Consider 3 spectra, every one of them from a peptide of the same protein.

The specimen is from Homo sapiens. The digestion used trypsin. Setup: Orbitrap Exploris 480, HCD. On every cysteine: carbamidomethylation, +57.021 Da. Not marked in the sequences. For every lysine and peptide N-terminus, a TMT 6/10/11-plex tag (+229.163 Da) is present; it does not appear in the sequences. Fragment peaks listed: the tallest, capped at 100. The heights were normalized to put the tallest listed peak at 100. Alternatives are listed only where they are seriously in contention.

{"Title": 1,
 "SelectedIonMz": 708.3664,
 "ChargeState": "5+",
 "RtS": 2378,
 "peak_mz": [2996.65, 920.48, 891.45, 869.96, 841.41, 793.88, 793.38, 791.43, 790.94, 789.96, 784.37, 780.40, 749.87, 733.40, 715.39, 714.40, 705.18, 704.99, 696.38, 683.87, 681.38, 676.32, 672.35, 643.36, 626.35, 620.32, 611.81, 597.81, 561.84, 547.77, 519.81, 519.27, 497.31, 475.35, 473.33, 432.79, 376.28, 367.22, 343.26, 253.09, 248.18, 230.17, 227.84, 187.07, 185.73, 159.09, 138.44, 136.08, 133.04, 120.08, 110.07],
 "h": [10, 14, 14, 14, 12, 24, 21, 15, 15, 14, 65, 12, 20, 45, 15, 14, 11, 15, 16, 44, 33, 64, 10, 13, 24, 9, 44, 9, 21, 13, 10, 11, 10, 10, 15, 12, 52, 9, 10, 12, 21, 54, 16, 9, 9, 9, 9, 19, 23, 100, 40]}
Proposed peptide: ADVQAHGEGQEFSITCLVDEEEMKK
Certainty: very likely
Matched peaks:
110.07 imm(H)
120.08 imm(F)
133.04 imm(C(cam))
187.07 int(GE)
230.17 cleaved tag
376.28 y1
432.79 y3^2
497.31 y4^2
519.27 b8^2
547.77 b9^2
561.84 y5^2
611.81 b10^2
626.35 y6^2
643.36 b4
676.32 b11^2
683.87 y7^2
696.38 b5-18
714.40 b5
733.40 y8^2
749.87 b12^2
784.37 b13-18^2
789.96 y9^2
793.38 b13^2
793.88 b13^2 13C
841.41 b14-17^2
869.96 y10^2
891.45 b7-17
920.48 y11^2

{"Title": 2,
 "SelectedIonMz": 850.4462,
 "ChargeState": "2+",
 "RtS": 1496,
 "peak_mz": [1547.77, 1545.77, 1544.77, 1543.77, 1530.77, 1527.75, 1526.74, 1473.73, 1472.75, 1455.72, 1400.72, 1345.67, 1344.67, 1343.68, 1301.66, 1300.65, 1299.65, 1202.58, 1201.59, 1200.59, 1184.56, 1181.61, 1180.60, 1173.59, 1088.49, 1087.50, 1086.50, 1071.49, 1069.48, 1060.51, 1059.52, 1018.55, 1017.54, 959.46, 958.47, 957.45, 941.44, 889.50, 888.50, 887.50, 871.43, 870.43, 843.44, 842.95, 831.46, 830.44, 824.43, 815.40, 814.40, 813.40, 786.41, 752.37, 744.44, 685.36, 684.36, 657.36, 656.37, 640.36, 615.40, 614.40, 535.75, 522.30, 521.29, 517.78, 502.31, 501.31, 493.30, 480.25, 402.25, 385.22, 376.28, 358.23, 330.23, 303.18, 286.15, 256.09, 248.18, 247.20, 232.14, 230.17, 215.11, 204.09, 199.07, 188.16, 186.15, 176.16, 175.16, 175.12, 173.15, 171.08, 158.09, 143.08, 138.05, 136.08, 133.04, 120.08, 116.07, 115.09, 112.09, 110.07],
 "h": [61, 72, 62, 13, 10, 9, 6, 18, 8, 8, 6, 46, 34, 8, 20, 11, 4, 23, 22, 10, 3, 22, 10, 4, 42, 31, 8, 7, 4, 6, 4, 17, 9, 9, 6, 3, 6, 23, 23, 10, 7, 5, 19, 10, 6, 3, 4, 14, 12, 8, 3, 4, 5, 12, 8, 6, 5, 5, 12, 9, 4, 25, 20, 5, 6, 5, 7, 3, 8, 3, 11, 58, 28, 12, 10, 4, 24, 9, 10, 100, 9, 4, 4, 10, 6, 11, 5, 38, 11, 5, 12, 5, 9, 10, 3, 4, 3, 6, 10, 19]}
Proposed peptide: QYYEGSEIVVAGR
Certainty: near certain
Matched peaks:
112.09 imm(R-17)
136.08 imm(Y)
158.09 y1-17
175.12 y1
215.11 y2-17
230.17 cleaved tag
232.14 y2
286.15 y3-17
303.18 y3
330.23 a1
358.23 b1
385.22 y4-17
402.25 y4
493.30 a2
501.31 y5
521.29 b2
614.40 y6
656.37 a3
684.36 b3
813.40 b4
870.43 b5
887.50 y9
957.45 b6
1069.48 b7-17
1086.50 b7

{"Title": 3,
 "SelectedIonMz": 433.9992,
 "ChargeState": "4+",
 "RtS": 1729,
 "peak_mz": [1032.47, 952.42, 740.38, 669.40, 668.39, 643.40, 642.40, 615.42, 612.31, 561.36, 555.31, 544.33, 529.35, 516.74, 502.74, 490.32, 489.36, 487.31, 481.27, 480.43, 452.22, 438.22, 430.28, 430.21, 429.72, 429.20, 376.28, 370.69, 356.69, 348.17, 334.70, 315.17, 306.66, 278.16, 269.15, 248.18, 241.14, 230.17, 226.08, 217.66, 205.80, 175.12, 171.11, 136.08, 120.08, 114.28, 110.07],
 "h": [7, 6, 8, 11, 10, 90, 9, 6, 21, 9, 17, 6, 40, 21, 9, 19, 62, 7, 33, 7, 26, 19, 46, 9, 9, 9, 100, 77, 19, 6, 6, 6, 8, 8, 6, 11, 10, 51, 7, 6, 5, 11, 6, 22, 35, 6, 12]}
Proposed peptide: NHMQYEIVIK
Certainty: near certain
Matched peaks:
110.07 imm(H)
136.08 imm(Y)
230.17 cleaved tag
241.14 b2^2
306.66 b3^2
370.69 b4^2
376.28 y1
452.22 b5^2
481.27 b2
489.36 y2
516.74 b6^2
612.31 b3
740.38 b4
1032.47 b6

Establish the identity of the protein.
Inter-alpha-trypsin inhibitor heavy chain H1 (ITIH1, P19827).

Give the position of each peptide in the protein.
NHMQYEIVIK (171-180), QYYEGSEIVVAGR (502-514), ADVQAHGEGQEFSITCLVDEEEMKK (525-549).

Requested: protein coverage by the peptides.
48 of 911 amino acid residues (5%).